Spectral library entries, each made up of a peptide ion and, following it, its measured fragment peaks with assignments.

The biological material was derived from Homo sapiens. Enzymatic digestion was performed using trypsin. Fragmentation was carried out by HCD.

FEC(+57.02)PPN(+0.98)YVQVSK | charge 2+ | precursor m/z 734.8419
116.0161 | 47
120.0806 | 548 (imm F)
129.1020 | 143 (y1-18)
130.0859 | 45 (y1-17)
133.0429 | 711 (imm C(cam))
136.0756 | 86 (imm Y)
139.0862 | 56
147.1128 | 156 (y1)
167.0811 | 90
175.1189 | 151
186.1230 | 46
199.1800 | 69
213.0690 | 76
213.0865 | 75 (internal-PN(+0.98))
214.1185 | 44
228.1334 | 82 (internal-VQ)
230.0951 | 130 (internal-C(+57.02)P-28)
234.1445 | 235 (y2)
249.1230 | 739 (a2)
258.0896 | 56 (internal-C(+57.02)P)
277.1180 | 622 (b2)
290.0799 | 63 (internal-EC(+57.02))
294.1440 | 76
310.1399 | 78 (internal-PPN(+0.98))
333.2124 | 66 (y3)
346.1385 | 68
376.1493 | 158 (internal-PN(+0.98)Y)
391.1967 | 51 (internal-YVQ)
409.1526 | 75 (a3)
437.1480 | 243 (b3)
443.2592 | 54 (y4-18)
444.2424 | 56 (y4-17)
445.2057 | 53
461.2715 | 213 (y4)
468.2449 | 109 (y8^2)
470.1676 | 50 (internal-C(+57.02)PPN(+0.98))
473.2021 | 116 (internal-PPN(+0.98)Y)
475.2162 | 63 (internal-PN(+0.98)YV)
476.2650 | 97
516.7706 | 588 (y9^2)
544.2753 | 100
560.3389 | 113 (y5)
572.2701 | 255 (internal-PPN(+0.98)YV)
587.7775 | 44 (y10-18^2)
589.2934 | 62
603.2768 | 162 (internal-PN(+0.98)YVQ)
700.3287 | 350 (internal-PPN(+0.98)YVQ)
702.3428 | 109 (internal-PN(+0.98)YVQV)
716.3322 | 54
723.4039 | 143 (y6)
732.2936 | 54
771.4020 | 134
799.3968 | 274
827.4310 | 59
838.4312 | 122 (y7)
860.3537 | 66
867.5017 | 80
886.4189 | 66
904.4327 | 70
935.4819 | 537 (y8)
959.4183 | 71
1014.5294 | 88 (y9-18)
1032.5342 | 1000 (y9)
1192.5613 | 104 (y10)
Reliability: firm

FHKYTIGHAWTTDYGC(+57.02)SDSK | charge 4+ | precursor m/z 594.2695
101.0715 | 64
102.0556 | 62
110.0717 | 327 (imm H)
119.0493 | 67
120.0810 | 135 (imm F)
129.1024 | 433 (y1-18)
130.0652 | 241
130.0862 | 115 (y1-17)
133.0430 | 102 (imm C(cam))
136.0757 | 1000 (imm Y)
140.0707 | 77
143.1182 | 48
147.1128 | 141 (y1)
159.0916 | 119 (imm W)
166.0609 | 115
167.0811 | 38
167.0930 | 38
169.1332 | 81
175.1190 | 167
185.0919 | 75
197.1288 | 61
212.1202 | 63
213.0862 | 39
216.0976 | 71
216.1330 | 51 (y2-18)
218.0592 | 60 (internal-GC(+57.02))
234.1447 | 310 (y2)
251.1017 | 77
257.1392 | 120 (a2)
266.1260 | 49 (internal-GHA)
266.1609 | 56 (internal-HK)
268.1080 | 140
285.0095 | 70
285.1344 | 479 (b2)
286.0088 | 50
299.0612 | 38
335.7029 | 123
349.1714 | 60 (y3)
355.0696 | 101
356.0705 | 144
357.0676 | 67
363.0945 | 40 (internal-C(+57.02)SD)
432.7145 | 43
433.2140 | 56
433.7643 | 193
434.2648 | 211
436.2024 | 177 (y4)
437.2110 | 51
514.2910 | 44
528.2750 | 62 (b9^2)
576.2913 | 49 (b4)
596.2302 | 117 (y5)
605.3311 | 64
607.3203 | 41
621.8124 | 43
643.3220 | 40
653.2562 | 380 (y6)
653.3705 | 38
670.4059 | 79
678.3346 | 54
772.4173 | 39 (b6-18)
780.3763 | 51
816.3151 | 90 (y7)
870.4696 | 67
Reliability: firm

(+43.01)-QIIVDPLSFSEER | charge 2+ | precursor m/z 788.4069
120.0810 | 109 (imm F)
123.0808 | 20
129.0661 | 18
129.1024 | 21
133.0857 | 92
136.0760 | 19
141.0659 | 13
144.0770 | 70 (a1)
155.1071 | 14
157.0974 | 22
169.0856 | 17
172.0714 | 668 (b1)
175.1189 | 86 (y1)
199.1806 | 20 (internal-II-28)
201.1229 | 22 (internal-LS)
211.1438 | 20 (internal-PL)
212.1023 | 17
227.1757 | 18 (internal-II)
229.1174 | 19
240.1338 | 87
242.1503 | 16
257.1615 | 21 (a2)
268.1290 | 58 (b2-17)
272.1242 | 70
285.1553 | 771 (b2)
296.1942 | 17
298.1747 | 17 (internal-PLS)
299.1380 | 13
304.1638 | 25 (y2)
326.1709 | 17 (internal-DPL)
327.1284 | 17
328.1842 | 18 (internal-IVD)
330.0759 | 17
345.1806 | 13
353.2182 | 57
357.2899 | 13
370.2457 | 22 (a3)
376.1903 | 19
379.4757 | 13
381.2144 | 30 (b3-17)
398.2391 | 327 (b3)
402.1734 | 13
482.7400 | 50 (y8^2)
497.3069 | 24 (b4)
520.2371 | 23 (y4)
596.1282 | 15
604.7989 | 15
658.7628 | 23
667.3072 | 51 (y5)
742.4085 | 114
754.3360 | 95 (y6)
771.3434 | 23
857.4351 | 29
867.4206 | 27 (y7)
876.4526 | 91
947.4445 | 21 (y8-17)
964.4715 | 1000 (y8)
1062.4796 | 54 (y9-17)
1079.4996 | 482 (y9)
1178.5677 | 495 (y10)
1291.6581 | 198 (y11)
1292.6570 | 202 (y11 iso1)
1404.7260 | 95 (y12)
1405.7466 | 99
Reliability: firm